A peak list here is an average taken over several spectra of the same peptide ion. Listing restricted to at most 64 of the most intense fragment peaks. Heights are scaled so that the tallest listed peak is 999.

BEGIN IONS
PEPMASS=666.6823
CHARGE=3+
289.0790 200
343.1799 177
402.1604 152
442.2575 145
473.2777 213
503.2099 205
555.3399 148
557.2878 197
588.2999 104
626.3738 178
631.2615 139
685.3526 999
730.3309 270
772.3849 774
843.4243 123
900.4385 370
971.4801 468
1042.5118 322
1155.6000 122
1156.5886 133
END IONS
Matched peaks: {"685.3526": "y6", "772.3849": "y7", "971.4801": "y9", "900.4385": "y8", "1042.5118": "y10", "730.3309": "b6", "473.2777": "y4", "503.2099": "b4", "289.0790": "b2", "343.1799": "y6++", "402.1604": "b3", "442.2575": "int(ITQV)", "631.2615": "b5", "1156.5886": "y11 13C", "843.4243": "b7", "1155.6000": "y11", "588.2999": "y5"}
Peptide candidates:
- [Acetyl]-MDITQVLLAAQSPDANLR - 99%
PTMs: acetylation on the N-terminus
Elemental formula: C85H144N24O29S
Theoretical neutral mass: 1997.0252 Da
Intensity explained: 90%
Stretches of unproven order: M1-D2, A15-R18

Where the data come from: The sample was obtained from Zea mays. The experiment used CID for fragmentation.